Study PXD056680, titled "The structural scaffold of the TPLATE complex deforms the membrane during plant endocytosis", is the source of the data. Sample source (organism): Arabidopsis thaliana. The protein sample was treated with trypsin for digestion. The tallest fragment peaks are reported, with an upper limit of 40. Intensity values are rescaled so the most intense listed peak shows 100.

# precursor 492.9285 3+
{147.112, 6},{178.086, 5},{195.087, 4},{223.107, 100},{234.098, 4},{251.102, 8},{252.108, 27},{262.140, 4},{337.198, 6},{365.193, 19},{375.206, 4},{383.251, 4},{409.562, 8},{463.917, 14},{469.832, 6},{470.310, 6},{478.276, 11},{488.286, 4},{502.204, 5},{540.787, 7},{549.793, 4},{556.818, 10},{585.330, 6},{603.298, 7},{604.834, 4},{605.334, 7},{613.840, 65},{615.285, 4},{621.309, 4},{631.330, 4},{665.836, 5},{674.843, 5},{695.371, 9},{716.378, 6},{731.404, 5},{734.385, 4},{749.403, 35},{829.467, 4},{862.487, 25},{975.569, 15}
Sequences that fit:
1. SYGGHILPRPHDK (prob. 99%)
Molecular formula: C66H101N21O18 | Monoisotopic mass: 1475.7633 Da | Precursor error: +0.2 ppm | Share of listed intensity explained: 83% | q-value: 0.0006 | Neutral mass: 1475.764 Da | Termini: one end was not made by the enzyme
Ion assignments:
147.11  y1
262.14  y2
749.40  y6
375.21  y6^2+
862.49  y7
975.57  y8
488.29  y8^2+
556.82  y9^2+
585.33  y10^2+
613.84  y11^2+
409.56  y11^3+
695.37  y12^2+
463.92  y12^3+
251.10  b2
502.20  b5
615.29  b6
665.84  b12^2+
604.83  y11-H2O^2+
605.33  y11-NH3^2+
223.11  a2
195.09  int(GH)
252.11  int(GGH)
365.19  int(GGHI)
603.30  int(PRPHD)